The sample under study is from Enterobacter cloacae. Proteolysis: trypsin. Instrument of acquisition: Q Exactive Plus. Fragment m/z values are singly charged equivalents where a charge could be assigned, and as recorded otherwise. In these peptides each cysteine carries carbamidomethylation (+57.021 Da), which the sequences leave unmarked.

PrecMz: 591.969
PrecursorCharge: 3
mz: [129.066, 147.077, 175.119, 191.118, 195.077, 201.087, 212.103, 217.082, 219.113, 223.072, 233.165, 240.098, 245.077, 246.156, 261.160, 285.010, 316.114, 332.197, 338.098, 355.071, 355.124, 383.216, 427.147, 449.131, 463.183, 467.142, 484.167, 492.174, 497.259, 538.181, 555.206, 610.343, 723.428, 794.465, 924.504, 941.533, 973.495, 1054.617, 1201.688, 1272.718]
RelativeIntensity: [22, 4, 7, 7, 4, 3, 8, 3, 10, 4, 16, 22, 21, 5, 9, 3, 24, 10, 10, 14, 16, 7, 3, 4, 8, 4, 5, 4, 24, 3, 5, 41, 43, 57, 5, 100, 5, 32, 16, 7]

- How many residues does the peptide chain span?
  It has 15 residues.

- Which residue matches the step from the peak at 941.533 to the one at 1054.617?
  Gap: 113.084 | Match: leucine or isoleucine (L/I) | Residue mass: 113.084

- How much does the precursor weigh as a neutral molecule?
  By the relation M = (m/z − 1.00728) × 3, M is 1772.885 Da.

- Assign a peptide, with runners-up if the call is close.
  EQDEAFIFALLNHAR (confidence 0.99)

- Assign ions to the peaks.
  y1: 175.119
int. AF-CO: 191.118
int. EA: 201.087
int. DE-CO: 217.082
int. AF: 219.113
int. FI-CO: 233.165
b2-H2O: 240.098
int. DE: 245.077
y2: 246.156
int. FI: 261.160
int. DEA: 316.114
int. AFI: 332.197
b3-H2O: 355.124
y3: 383.216
int. DEAF: 463.183
b4-H2O: 484.167
y4: 497.259
b5-H2O: 555.206
y5: 610.343
y6: 723.428
y7: 794.465
y8-NH3: 924.504
y8: 941.533
y9: 1054.617
y10: 1201.688
y11: 1272.718

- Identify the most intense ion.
  m/z: 941.533 | Ion: y8 | Description: the last 8 residues (FALLNHAR), charge 1+